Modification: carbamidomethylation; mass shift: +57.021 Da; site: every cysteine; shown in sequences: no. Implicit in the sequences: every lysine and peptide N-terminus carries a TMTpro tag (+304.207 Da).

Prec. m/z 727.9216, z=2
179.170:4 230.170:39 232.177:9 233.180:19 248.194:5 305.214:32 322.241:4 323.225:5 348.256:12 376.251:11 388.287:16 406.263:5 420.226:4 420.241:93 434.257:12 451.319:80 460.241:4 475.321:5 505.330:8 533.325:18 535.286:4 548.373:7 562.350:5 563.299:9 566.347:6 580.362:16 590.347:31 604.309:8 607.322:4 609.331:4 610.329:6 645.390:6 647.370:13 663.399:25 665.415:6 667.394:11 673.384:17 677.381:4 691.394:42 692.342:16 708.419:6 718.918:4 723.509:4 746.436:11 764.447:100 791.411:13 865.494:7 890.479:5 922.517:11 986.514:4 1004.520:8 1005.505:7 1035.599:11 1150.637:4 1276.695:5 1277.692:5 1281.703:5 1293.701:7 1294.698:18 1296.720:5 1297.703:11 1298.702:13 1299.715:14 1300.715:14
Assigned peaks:
m/z 305.214: whole tag
m/z 420.241: b1
m/z 451.319: y1
m/z 505.330: a2
m/z 533.325: b2
m/z 562.350: a3
m/z 580.362: y2
m/z 590.347: b3
m/z 663.399: a4
m/z 667.394: y3
m/z 673.384: b4-H2O
m/z 691.394: b4
m/z 718.918: prec-H2O++
m/z 746.436: y4-H2O
m/z 764.447: y4
m/z 865.494: y5
m/z 922.517: y6
m/z 986.514: b7-H2O
m/z 1004.520: b7
m/z 1035.599: y7
Sequence: DLGTPSEK (60%); or DIGTPSEK (35%)
Leucine and isoleucine cannot be told apart here.
Precursor neutral mass: 1453.829 Da

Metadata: Source organism: Rattus norvegicus. Experimental condition: material: whole brain. The proteins underwent trypsin digestion. The instrument in this experiment was Orbitrap Fusion; ions were fragmented by HCD.